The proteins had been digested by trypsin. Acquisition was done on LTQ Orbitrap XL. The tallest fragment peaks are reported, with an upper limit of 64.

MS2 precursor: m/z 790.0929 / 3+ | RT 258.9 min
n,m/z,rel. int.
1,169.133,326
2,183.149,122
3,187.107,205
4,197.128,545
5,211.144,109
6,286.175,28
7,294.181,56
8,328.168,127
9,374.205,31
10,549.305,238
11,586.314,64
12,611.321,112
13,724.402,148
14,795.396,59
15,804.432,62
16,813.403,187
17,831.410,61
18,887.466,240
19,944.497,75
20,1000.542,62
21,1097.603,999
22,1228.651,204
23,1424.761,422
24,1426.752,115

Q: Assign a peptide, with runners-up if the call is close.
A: SVVTQASSAIPVMPLYLSMVFK
Confidence in the match: high, 99%
Could also be: none close

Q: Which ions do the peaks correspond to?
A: 294.181 = y2; 197.128 = y3^2; 611.321 = y5; 724.402 = y6; 887.466 = y7; 1000.542 = y8; 1097.603 = y9; 549.305 = y9^2; 1228.651 = y10; 1424.761 = y12; 187.107 = b2; 286.175 = b3; 586.314 = b6; 831.410 = b9; 944.497 = b10; 813.403 = b9-H2O; 183.149 = int IP-CO; 211.144 = int IP; 328.168 = int PVM; 374.205 = int PLY

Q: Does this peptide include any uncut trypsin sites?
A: No, none.

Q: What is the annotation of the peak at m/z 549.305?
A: Ion: y9^2. m/z: 549.305. Corresponds to the last 9 residues (PLYLSMVFK), charge 2+.

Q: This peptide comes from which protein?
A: Enoyl-[acyl-carrier-protein] reductase [NADH] (fabV, Q88E33), residues 275 to 296.